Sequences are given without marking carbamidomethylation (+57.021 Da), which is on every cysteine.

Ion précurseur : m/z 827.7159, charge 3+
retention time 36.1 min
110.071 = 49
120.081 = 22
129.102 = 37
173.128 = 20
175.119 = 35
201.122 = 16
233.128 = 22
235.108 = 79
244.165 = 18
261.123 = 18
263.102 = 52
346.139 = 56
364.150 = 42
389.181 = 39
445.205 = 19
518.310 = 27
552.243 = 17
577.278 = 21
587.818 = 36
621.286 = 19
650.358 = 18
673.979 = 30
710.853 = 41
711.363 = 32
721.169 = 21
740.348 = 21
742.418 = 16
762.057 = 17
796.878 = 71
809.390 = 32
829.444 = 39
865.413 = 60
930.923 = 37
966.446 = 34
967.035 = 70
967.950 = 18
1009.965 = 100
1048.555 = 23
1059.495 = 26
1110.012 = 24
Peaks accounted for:
immonium H: 110.071
immonium F: 120.081
internal TV-CO: 173.128
y(1): 175.119
internal TV: 201.122
a(2): 235.108
b(2): 263.102
b(3)-H2O: 346.139
b(3): 364.150
y(4): 518.310
y(9)++: 587.818
b(6): 621.286
y(11)++: 710.853
y(19)+++: 740.348
y(13)++: 796.878
y(14)++: 865.413
y(15)++: 930.923
y(16)++: 966.446
y(17)++: 1009.965
y(18)++: 1059.495
y(19)++: 1110.012
Sequences that fit:
  DFTVSAMHGDMDQKERDVIMR (99%)
Mods: none | Explained intensity: 63%

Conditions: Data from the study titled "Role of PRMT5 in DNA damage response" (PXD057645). The specimen is from Homo sapiens. Experimental condition: treatment: untreated. Cleaved with trypsin. The instrument in this experiment was Orbitrap Exploris 240; ions were fragmented by HCD.